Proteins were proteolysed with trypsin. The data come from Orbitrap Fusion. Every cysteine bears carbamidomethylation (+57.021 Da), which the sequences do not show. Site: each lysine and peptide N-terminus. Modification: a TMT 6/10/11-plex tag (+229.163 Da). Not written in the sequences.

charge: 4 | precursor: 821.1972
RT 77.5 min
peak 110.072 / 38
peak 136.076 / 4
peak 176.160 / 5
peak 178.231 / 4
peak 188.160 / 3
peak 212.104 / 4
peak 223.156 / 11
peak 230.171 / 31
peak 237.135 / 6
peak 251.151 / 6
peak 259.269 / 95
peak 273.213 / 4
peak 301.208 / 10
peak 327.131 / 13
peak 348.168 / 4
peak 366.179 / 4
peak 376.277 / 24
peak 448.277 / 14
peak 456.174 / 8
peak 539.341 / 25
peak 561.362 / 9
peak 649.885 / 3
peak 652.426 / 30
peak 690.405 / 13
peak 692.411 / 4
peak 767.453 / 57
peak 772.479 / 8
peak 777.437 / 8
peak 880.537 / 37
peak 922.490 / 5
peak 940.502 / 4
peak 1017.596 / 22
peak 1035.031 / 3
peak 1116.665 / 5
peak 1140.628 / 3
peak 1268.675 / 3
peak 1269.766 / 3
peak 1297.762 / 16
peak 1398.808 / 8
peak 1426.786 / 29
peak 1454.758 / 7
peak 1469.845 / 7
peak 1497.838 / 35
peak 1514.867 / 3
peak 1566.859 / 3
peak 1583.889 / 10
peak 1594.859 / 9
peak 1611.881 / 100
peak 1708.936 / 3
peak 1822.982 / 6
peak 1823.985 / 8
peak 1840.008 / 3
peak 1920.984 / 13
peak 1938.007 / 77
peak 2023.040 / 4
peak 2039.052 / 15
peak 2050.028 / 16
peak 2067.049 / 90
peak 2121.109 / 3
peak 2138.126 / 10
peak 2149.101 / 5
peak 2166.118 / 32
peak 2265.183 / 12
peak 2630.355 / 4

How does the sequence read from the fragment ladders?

Converting the precursor at m/z 821.1972 (4+) to neutral mass gives 3280.760 Da.

y series, reading in from the C-terminus, initial value water plus a proton (19.018):
y1 376.277: +357.259 = K(+229.16)
y2 539.341: +163.064 = Y
y3 652.426: +113.085 = L/I
y4 767.453: +115.027 = D
y5 880.537: +113.084 = L/I
y6 1017.596: +137.059 = H
y7 1116.665: +99.069 = V
What is left from the last y ion to MH+: 2165.10 = unidentified residues

b ladder, read from the N-terminal end, beginning with a proton (1.007):
b1 301.208: +300.201 = A with the terminal +229.16
b2 448.277: +147.069 = F
b3 561.362: +113.085 = L/I
b4 690.405: +129.043 = E
b5 777.437: +87.032 = S
b6 940.502: +163.065 = Y
b7 1297.762: +357.260 = K(+229.16)
b9 1497.838: +200.076 = a gap that could be A + E
b10 1611.881: +114.043 = N
b11 1708.936: +97.055 = P
b12 1822.982: +114.046 = N
b13 1938.007: +115.025 = D
b14 2067.049: +129.042 = E
b15 2166.118: +99.069 = V
b16 2265.183: +99.065 = V
b 2630.355: +365.172 = unidentified residues
From the last b ion to the whole peptide (MH+, less water): 633.40 = unidentified residues

Sequence with mass gaps: AFLESYK[200.076]NPNDEVVHLDLYK. L stands for leucine or isoleucine, which have the same mass.

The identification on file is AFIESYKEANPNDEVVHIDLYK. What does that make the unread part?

- EA: calculated 200.080, observed 200.076
Peptide mass: 3280.759 Da (calculated).

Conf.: 99%
Peak identities:
  1611.88 b10
  2067.05 b14
  1938.01 b13
  767.45 y4
  110.07 H immonium
  880.54 y5
  1497.84 b9
  2166.12 b15
  230.17 tag ion
  652.43 y3
  539.34 y2
  376.28 y1
  1017.60 y6
  2050.03 b14-NH3
  1297.76 b7
  2039.05 a14
  448.28 b2
  1920.98 b13-NH3
  327.13 int PND
  690.41 b4
  2265.18 b16
  223.16 int HI-CO
  1583.89 a10
  301.21 b1
  2138.13 a15
  561.36 b3
  1594.86 b10-NH3
  1823.99 b12 iso1
  456.17 int PNDE
  777.44 b5
  1469.85 a9
  1822.98 b12
  251.15 int HI
  237.14 int VH
  2149.10 b15-NH3
  1116.67 y7
  922.49 b6-H2O
  366.18 int HID
  940.50 b6
  273.21 a1
  136.08 Y immonium
  2630.36 b19
  212.10 int NP
  1269.77 a7
  1708.94 b11